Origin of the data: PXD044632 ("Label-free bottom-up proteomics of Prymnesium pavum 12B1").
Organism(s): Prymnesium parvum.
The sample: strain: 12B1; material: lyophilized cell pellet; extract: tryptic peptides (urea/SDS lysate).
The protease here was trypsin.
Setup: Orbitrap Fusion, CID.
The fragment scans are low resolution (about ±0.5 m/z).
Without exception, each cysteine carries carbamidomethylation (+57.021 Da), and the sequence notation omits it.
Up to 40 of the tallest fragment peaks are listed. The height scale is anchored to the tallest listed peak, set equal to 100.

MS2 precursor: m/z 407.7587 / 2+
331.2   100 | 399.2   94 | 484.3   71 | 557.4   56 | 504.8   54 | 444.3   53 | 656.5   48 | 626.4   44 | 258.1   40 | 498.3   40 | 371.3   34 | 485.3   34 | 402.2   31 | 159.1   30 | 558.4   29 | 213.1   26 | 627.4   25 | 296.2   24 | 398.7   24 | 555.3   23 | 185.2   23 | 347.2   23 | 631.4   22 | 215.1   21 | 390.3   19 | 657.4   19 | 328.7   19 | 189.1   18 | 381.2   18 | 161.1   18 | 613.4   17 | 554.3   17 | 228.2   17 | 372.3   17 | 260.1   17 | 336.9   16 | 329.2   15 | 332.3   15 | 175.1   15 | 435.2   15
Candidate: SAVLLGVR, 99%
Mods: none
Molecular formula: C36H67N11O10
Theoretical neutral mass: 813.5072 Da
Mass error: -5.4 ppm
Backbone bonds with an ion: 5 of 7
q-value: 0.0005
Protein's organism: Prymnesium parvum
Neutral mass: 813.503 Da
Residues the ladder does not order: S1-A2, G6-V7
Ions assigned: [(175.1, "y1"), (331.2, "y3"), (444.3, "y4"), (557.4, "y5"), (656.5, "y6"), (159.1, "b2"), (258.1, "b3"), (371.3, "b4"), (484.3, "b5"), (398.7, "precursor-H2O++"), (657.4, "y6 iso1")]